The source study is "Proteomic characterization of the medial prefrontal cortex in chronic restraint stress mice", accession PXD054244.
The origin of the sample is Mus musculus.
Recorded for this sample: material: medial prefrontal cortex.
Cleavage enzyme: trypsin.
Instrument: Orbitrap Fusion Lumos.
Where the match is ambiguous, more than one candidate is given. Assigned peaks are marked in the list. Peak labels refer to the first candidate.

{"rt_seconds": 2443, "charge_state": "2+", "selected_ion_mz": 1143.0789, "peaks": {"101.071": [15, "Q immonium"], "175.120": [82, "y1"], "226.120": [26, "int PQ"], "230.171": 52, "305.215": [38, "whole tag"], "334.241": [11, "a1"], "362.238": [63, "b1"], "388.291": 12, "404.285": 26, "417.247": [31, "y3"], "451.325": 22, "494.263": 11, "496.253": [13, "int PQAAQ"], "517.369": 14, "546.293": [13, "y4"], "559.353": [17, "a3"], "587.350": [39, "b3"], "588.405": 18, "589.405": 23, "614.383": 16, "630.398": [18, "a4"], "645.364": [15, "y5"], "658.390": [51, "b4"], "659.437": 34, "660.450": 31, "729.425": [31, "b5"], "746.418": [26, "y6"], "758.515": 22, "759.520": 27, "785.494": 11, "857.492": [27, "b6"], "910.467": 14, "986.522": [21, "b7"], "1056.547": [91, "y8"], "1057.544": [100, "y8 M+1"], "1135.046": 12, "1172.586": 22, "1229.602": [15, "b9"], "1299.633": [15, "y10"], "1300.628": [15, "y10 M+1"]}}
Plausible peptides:
1) [+304.2071]-GPQAAQEQDFYTVELER 0.99
Modifications: a TMTpro tag on the N-terminus
Monoisotopic mass: 2284.1296 Da
Error: +6.0 ppm
Bonds covered: 12 of 16
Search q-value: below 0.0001
Protein: Membrane-associated guanylate kinase, WW and PDZ domain-containing protein 1 (Magi1, Q6RHR9)
Residues: 1121-1137
Measured neutral mass: 2284.143 Da
Stretches of unproven order: P2-Q3, Q8-D9, F10-Y11, L15-E16